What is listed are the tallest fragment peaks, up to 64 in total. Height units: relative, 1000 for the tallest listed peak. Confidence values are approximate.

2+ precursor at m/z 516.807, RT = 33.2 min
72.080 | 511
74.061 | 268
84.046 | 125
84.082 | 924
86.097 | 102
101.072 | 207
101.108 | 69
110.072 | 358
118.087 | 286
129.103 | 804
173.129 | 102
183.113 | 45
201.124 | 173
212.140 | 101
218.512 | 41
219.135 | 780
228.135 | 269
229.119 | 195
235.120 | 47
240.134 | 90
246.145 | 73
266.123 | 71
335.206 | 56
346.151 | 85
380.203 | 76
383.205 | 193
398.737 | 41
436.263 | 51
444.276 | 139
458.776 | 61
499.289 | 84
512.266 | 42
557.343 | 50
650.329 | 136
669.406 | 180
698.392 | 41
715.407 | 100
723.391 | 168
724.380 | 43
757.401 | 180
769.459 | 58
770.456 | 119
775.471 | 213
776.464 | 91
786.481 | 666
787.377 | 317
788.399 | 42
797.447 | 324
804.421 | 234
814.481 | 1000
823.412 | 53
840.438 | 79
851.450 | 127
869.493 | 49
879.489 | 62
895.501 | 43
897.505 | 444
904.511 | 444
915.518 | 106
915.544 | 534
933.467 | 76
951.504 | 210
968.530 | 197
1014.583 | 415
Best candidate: KEIRSTVTV (prob. 0.99)
PTMs: none
Chemical formula: C44H81N13O15
Theoretical neutral mass: 1031.5975 Da
Bonds covered: 5 of 8
Organism: Homo sapiens
Residues whose order the peaks leave open: I3-T6
Peak annotations:
Imm-V: 72.080
Imm-T: 74.061
Imm-E-18: 84.046
Imm-K-17: 84.082
Imm-L/I: 86.097
a1: 101.108
y1: 118.087
y2-18: 201.124
y2: 219.135
b2-18: 240.134
b7-18^2: 398.737
b6-17: 698.392
b6: 715.407
y7: 775.471
a7: 786.481
b7-17: 797.447
b7: 814.481
y8: 904.511

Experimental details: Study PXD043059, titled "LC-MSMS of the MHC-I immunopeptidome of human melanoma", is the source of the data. Taxonomy: Homo sapiens. Experimental condition: extract: MHC class I immunoprecipitated peptides. The peptides went into the measurement without being digested by a protease. Measurements were performed with orbitrap as the instrument.